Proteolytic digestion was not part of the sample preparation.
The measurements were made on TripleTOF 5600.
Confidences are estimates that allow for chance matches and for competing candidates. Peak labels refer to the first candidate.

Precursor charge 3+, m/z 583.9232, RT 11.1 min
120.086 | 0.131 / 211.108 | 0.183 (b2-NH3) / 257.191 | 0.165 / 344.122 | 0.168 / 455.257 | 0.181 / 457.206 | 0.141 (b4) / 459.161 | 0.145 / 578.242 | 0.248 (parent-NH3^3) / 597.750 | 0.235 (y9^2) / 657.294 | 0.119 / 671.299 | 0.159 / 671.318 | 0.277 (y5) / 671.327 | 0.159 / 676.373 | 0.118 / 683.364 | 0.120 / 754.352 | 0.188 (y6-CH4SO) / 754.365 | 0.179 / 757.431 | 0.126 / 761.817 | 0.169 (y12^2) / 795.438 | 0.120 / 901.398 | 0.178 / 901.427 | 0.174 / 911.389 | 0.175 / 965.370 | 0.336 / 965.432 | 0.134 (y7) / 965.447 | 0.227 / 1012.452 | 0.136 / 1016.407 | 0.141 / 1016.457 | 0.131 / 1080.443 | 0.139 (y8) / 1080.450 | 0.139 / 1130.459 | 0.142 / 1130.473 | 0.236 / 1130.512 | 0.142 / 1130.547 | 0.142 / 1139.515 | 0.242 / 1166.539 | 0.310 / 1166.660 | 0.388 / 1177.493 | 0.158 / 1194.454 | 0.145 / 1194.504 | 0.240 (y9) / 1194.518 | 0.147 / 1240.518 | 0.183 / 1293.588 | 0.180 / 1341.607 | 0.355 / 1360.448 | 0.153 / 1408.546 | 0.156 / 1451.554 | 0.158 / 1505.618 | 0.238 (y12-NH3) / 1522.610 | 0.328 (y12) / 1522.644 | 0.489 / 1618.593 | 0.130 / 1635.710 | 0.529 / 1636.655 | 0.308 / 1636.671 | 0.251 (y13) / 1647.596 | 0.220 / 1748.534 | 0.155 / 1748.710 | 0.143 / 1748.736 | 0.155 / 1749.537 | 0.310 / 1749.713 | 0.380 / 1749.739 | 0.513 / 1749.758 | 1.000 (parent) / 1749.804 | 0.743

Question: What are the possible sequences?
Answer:
#1 INNDVNDFM[Oxidation]TEHER	99%

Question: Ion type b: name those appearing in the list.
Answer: b4.

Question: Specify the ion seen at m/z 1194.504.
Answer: At m/z 1194.504: y9, corresponding to the last 9 residues (NDFMTEHER), charge 1+.

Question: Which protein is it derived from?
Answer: Copper-transporting ATPase 1 (ATP7A, Q04656), residues 1195 to 1208.